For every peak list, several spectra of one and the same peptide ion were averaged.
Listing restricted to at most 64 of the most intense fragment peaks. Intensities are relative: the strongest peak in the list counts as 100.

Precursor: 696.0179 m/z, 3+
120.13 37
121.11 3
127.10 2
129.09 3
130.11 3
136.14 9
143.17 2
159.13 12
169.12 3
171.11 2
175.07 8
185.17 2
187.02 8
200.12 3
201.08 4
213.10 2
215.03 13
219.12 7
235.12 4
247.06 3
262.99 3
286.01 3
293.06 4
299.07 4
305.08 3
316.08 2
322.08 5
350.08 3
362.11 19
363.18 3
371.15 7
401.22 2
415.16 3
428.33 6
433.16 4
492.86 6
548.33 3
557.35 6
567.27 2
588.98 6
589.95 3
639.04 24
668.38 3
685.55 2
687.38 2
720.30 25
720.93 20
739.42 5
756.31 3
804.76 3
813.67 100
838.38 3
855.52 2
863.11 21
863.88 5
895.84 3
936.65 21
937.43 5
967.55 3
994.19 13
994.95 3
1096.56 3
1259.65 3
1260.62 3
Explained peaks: immonium F at 120.13, immonium Y at 136.14, immonium W at 159.13, y1+ at 175.07, a2+ at 187.02, b2+ at 215.03, b3+ at 362.11, b3+ M+1 at 363.18, y3+ at 371.15, y8++ at 428.33, y9++ at 492.86, y10++ at 557.35, y5-NH3+ at 567.27, y11++ at 639.04, y6-NH3+ at 668.38, y6+ at 685.55, y12++ at 720.30, y7-NH3+ at 739.42, y7+ at 756.31, y13++ at 813.67, y8+ at 855.52, y14++ at 863.11, y15++ at 936.65, y16++ at 994.19
Best hit: VDFVWYYEEVATGRPVR
Confidence: 0.99
Lower-ranked matches: none found
Elemental formula: C98H140N24O27
Calculated monoisotopic mass: 2085.0320 Da
Explained intensity: 71%
Cleavages seen: 13 of 16
Residues the ladder does not order: T12-R14, P15-V16

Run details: Source organism: Zea mays. Tandem mass spectra were obtained by HCD. Fragments were measured at unit resolution, so match them within 0.5 m/z.